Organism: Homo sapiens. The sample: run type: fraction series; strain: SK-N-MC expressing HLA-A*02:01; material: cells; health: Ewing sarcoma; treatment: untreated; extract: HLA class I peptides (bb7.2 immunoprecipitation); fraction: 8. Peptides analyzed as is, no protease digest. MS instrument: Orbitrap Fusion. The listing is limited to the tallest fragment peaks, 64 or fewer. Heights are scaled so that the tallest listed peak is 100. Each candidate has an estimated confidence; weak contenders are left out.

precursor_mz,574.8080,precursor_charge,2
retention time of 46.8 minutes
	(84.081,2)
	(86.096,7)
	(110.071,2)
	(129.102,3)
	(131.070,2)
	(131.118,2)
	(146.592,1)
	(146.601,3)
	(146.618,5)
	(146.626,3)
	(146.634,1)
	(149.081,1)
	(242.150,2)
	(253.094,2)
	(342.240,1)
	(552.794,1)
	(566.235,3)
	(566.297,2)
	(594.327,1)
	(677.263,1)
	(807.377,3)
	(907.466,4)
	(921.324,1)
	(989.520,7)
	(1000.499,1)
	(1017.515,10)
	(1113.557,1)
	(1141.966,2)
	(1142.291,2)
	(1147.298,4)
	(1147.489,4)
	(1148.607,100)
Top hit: LQNAQHDPLL (90%)
Molecular formula: C50H81N15O16
Calculated monoisotopic mass: 1147.5986 Da
Error: +2.5 ppm
Intensity explained: 74%
Bonds covered: 4 of 9
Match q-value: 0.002
Order not shown by the fragments: L1-Q2, N3-Q5, H6-D7, P8-L9
Matched peaks: 86.096 immonium L/I, 110.071 immonium H, 242.150 b2+, 342.240 y3+, 566.297 precursor-NH3++, 594.327 y5+, 807.377 b7+, 907.466 y8+, 989.520 a9+, 1017.515 b9+, 1148.607 precursor+